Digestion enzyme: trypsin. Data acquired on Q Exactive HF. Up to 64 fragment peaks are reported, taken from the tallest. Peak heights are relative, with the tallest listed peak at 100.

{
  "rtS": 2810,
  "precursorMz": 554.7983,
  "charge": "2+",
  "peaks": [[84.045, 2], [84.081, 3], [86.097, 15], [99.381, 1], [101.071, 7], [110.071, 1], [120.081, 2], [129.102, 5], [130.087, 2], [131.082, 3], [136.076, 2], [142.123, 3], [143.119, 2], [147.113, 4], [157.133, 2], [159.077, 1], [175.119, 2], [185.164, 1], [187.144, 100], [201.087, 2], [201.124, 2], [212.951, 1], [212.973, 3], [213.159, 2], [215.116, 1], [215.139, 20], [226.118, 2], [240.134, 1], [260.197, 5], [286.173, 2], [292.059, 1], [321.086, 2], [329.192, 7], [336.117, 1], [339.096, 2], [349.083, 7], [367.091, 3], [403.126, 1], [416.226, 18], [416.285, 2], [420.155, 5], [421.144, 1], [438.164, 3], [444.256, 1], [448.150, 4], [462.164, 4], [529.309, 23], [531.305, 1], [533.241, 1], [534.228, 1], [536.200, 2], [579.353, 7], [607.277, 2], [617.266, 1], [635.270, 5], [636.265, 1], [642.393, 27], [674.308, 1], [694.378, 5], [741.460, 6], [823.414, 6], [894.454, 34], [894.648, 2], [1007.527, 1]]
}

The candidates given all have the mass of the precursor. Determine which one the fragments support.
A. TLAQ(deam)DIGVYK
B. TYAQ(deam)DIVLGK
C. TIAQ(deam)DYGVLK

C, sequence TIAQ(deam)DYGVLK. The counts of b and y ions that match are 8 for A, 3 for B and 10 for C.

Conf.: confident
Annotated peaks: 147.113 (y1); 260.197 (y2); 416.285 (y4); 579.353 (y5); 694.378 (y6); 823.414 (y7); 894.454 (y8); 1007.527 (y9); 215.139 (b2); 286.173 (b3); 129.102 (y1-18); 130.087 (y1-17); 187.144 (a2); 185.164 (internal-VL-28); 201.087 (internal-AQ(deam)); 213.159 (internal-VL); 336.117 (internal-DYG); 84.081 (imm K-17); 86.097 (imm L/I); 136.076 (imm Y)